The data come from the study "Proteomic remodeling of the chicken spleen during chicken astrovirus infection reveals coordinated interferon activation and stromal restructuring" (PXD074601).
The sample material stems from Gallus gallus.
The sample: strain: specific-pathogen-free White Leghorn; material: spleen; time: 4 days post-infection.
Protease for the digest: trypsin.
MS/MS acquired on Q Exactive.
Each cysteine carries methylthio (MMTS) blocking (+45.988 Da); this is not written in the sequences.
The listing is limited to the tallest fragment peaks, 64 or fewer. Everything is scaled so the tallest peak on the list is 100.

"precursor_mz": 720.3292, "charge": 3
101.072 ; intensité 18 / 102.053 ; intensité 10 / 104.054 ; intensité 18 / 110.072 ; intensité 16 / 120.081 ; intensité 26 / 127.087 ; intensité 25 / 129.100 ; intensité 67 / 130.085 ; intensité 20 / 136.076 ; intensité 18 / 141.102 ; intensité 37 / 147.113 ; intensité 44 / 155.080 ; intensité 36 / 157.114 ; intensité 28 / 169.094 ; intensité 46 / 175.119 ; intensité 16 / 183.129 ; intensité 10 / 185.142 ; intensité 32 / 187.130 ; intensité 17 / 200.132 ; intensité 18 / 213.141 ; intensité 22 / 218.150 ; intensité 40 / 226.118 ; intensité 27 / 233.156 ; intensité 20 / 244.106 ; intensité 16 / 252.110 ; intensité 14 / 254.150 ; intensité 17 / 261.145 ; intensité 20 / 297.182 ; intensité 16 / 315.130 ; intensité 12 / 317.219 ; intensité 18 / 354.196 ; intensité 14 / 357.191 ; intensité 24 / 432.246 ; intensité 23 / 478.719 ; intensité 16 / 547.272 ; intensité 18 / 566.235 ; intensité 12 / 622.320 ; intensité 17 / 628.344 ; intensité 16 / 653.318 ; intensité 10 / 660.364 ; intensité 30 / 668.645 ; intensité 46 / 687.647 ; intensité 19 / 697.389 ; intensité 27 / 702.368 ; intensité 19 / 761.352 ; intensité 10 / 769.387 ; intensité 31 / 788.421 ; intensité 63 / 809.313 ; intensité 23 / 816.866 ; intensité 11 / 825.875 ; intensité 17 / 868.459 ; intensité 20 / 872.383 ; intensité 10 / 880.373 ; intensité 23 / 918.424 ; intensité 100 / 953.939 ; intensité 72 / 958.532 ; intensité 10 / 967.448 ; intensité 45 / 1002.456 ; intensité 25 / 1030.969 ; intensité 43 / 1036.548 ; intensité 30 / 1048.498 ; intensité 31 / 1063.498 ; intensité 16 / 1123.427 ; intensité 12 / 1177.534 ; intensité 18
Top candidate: NHNAEGN(+0.98)AAQDPAVFGAEFAK - medium, 80% / NHN(+0.98)AEGNAAQDPAVFGAEFAK - very low, 5% / another sequence or form - very low, 15%
Source protein: Uncharacterized protein (SIIL, A0A8V0Y3X9)
Protein positions: 494-514
Taxon: Gallus gallus
Peak assignments, taking the likeliest candidate:
101.072 ; intensité 18 (imm. Q) / 102.053 ; intensité 10 (?) / 104.054 ; intensité 18 (?) / 110.072 ; intensité 16 (imm. H) / 120.081 ; intensité 26 (imm. F) / 127.087 ; intensité 25 (?) / 129.100 ; intensité 67 (?) / 130.085 ; intensité 20 (y1-NH3) / 136.076 ; intensité 18 (?) / 141.102 ; intensité 37 (?) / 147.113 ; intensité 44 (y1) / 155.080 ; intensité 36 (?) / 157.114 ; intensité 28 (?) / 169.094 ; intensité 46 (?) / 175.119 ; intensité 16 (?) / 183.129 ; intensité 10 (?) / 185.142 ; intensité 32 (?) / 187.130 ; intensité 17 (?) / 200.132 ; intensité 18 (?) / 213.141 ; intensité 22 (?) / 218.150 ; intensité 40 (y2) / 226.118 ; intensité 27 (?) / 233.156 ; intensité 20 (?) / 244.106 ; intensité 16 (?) / 252.110 ; intensité 14 (b2) / 254.150 ; intensité 17 (?) / 261.145 ; intensité 20 (?) / 297.182 ; intensité 16 (?) / 315.130 ; intensité 12 (?) / 317.219 ; intensité 18 (?) / 354.196 ; intensité 14 (?) / 357.191 ; intensité 24 (?) / 432.246 ; intensité 23 (?) / 478.719 ; intensité 16 (?) / 547.272 ; intensité 18 (?) / 566.235 ; intensité 12 (b5) / 622.320 ; intensité 17 (y6) / 628.344 ; intensité 16 (?) / 653.318 ; intensité 10 (?) / 660.364 ; intensité 30 (?) / 668.645 ; intensité 46 (?) / 687.647 ; intensité 19 (?) / 697.389 ; intensité 27 (?) / 702.368 ; intensité 19 (?) / 761.352 ; intensité 10 (?) / 769.387 ; intensité 31 (y7) / 788.421 ; intensité 63 (?) / 809.313 ; intensité 23 (b8) / 816.866 ; intensité 11 (?) / 825.875 ; intensité 17 (?) / 868.459 ; intensité 20 (y8) / 872.383 ; intensité 10 (?) / 880.373 ; intensité 23 (?) / 918.424 ; intensité 100 (?) / 953.939 ; intensité 72 (?) / 958.532 ; intensité 10 (?) / 967.448 ; intensité 45 (?) / 1002.456 ; intensité 25 (?) / 1030.969 ; intensité 43 (?) / 1036.548 ; intensité 30 (y10) / 1048.498 ; intensité 31 (?) / 1063.498 ; intensité 16 (?) / 1123.427 ; intensité 12 (b11) / 1177.534 ; intensité 18 (?)